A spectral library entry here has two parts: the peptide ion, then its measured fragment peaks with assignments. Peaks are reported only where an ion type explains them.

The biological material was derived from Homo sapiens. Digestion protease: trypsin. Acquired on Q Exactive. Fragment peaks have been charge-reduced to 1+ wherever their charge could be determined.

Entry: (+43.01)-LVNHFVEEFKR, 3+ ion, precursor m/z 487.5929
102.055 (131) (imm(E)),
110.072 (501) (imm(H)),
112.087 (16) (imm(R-17)),
120.081 (330) (imm(F)),
129.102 (999) (a1),
157.097 (348) (b1),
157.110 (21) (y1-18),
175.119 (489) (y1),
214.118 (20) (int VN),
224.115 (55) (int NH-28),
225.645 (128) (y3(2+)),
229.119 (15) (int VE),
252.109 (353) (int NH),
257.140 (92) (int HF-28),
285.135 (128) (int HF),
286.188 (38) (y2-17),
290.163 (21) (y4(2+)),
303.214 (126) (y2),
345.682 (50) (y5-18(2+)),
351.178 (151) (int VNH),
364.525 (19) (y8(3+)),
399.177 (115) (int NHF),
450.283 (295) (y3),
479.272 (16) (a4),
490.241 (55) (b4-17),
498.247 (73) (int VNHF),
507.268 (73) (b4),
513.246 (18) (int HFVE),
561.315 (84) (y4-18),
579.323 (316) (y4),
594.792 (84) (y9-17(2+)),
626.339 (17) (a5),
635.317 (16) (b10-17(2+)),
637.309 (62) (b5-17),
654.336 (66) (b5),
690.356 (55) (y5-18),
691.348 (38) (y5-17),
708.369 (483) (y5),
807.436 (772) (y6),
936.490 (41) (y7-18),
937.478 (64) (y7-17),
954.506 (897) (y7),
1091.564 (428) (y8),
1205.607 (222) (y9),
1287.651 (141) (y10-17),
1304.678 (168) (y10)
Confidence: very likely, 90%

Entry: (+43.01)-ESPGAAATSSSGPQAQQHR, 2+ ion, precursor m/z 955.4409
155.082 (79) (int PG),
173.055 (45) (b1),
175.119 (240) (y1),
226.119 (330) (int PQ),
242.113 (41) (int SPG),
297.156 (364) (int PQA),
312.177 (85) (y2),
313.151 (49) (int SPGA),
315.166 (60) (int AAAT),
368.193 (177) (int PGAAA),
414.163 (164) (b4),
440.239 (83) (y3),
485.197 (66) (b5),
568.295 (181) (y4),
639.332 (74) (y5),
860.902 (73) (y18-17(2+)),
864.441 (267) (y7),
921.463 (313) (y8),
1008.482 (217) (y9),
1095.519 (296) (y10),
1182.569 (420) (y11),
1283.608 (701) (y12),
1354.658 (357) (y13),
1633.766 (215) (y17-17),
1650.798 (999) (y17),
1737.828 (284) (y18)
Confidence: very likely, 90%

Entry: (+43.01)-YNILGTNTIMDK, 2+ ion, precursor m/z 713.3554
129.103 (94) (y1-18),
130.087 (45) (y1-17),
136.076 (423) (imm(Y)),
147.113 (80) (y1),
159.077 (26) (int GT),
179.082 (472) (a1),
187.144 (22) (int TI-28),
197.129 (13) (int TI-18),
198.088 (36) (int TN-18),
199.181 (113) (int IL-28),
200.140 (144) (int NI-28),
207.077 (555) (b1),
215.140 (36) (int TI),
216.099 (56) (int TN),
227.176 (50) (int IL),
228.135 (37) (int NI),
262.141 (115) (y2),
299.137 (24) (int TNT-18),
304.094 (74) (b2-17),
311.173 (24) (int NTI-18),
317.146 (30) (int TNT),
321.120 (999) (b2),
329.184 (25) (int NTI),
374.166 (101) (int GTNT),
386.204 (14) (int LGTN),
393.181 (279) (y3),
406.210 (174) (a3),
434.204 (269) (b3),
506.267 (109) (y4),
547.287 (14) (b4),
607.317 (65) (y5),
721.360 (49) (y6),
822.401 (99) (y7),
861.411 (98) (y8-18),
879.426 (605) (y8),
974.496 (70) (y9-18),
992.511 (452) (y9),
1105.603 (40) (y10)
Confidence: very likely, 90%

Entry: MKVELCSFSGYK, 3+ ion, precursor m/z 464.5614
102.055 (102) (imm(E)),
104.053 (153) (imm(M)),
120.081 (999) (imm(F)),
129.102 (500) (y1-18),
130.086 (166) (y1-17),
136.076 (283) (imm(Y)),
145.060 (14) (int SG),
147.113 (364) (y1),
191.049 (12) (int CS),
201.123 (112) (int VE-28),
207.112 (146) (int SF-28),
217.100 (19) (int LC),
229.118 (90) (int VE),
235.108 (49) (int SF),
243.132 (17) (int EL),
260.142 (37) (b2),
310.175 (160) (y2),
342.203 (18) (int VEL),
359.211 (52) (b3),
367.197 (163) (y3),
436.220 (31) (y4-18),
454.228 (439) (y4),
470.299 (19) (int KVEL),
488.257 (40) (b4),
601.295 (151) (y5),
688.327 (218) (y6),
791.340 (139) (y7),
904.430 (13) (y8)
Confidence: near certain, 99%

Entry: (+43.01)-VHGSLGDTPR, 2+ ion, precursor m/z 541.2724
110.072 (817) (imm(H)),
112.088 (17) (imm(R-17)),
115.087 (50) (a1),
158.093 (23) (y1-17),
167.093 (28) (int HG-28),
173.129 (11) (int SL-28),
175.119 (96) (y1),
195.088 (162) (int HG),
201.124 (13) (int SL),
255.146 (100) (y2-17),
272.173 (56) (y2),
280.141 (168) (b2),
282.121 (35) (int HGS),
337.163 (34) (b3),
356.195 (17) (y3-17),
373.220 (242) (y3),
395.207 (15) (int HGSL),
424.195 (26) (b4),
488.248 (12) (y4),
545.270 (126) (y5),
658.353 (96) (y6),
727.376 (38) (y7-18),
745.386 (247) (y7),
784.396 (68) (y8-18),
802.407 (999) (y8),
921.456 (95) (y9-18),
939.467 (573) (y9),
1081.542 (34) (p)
Confidence: very likely, 90%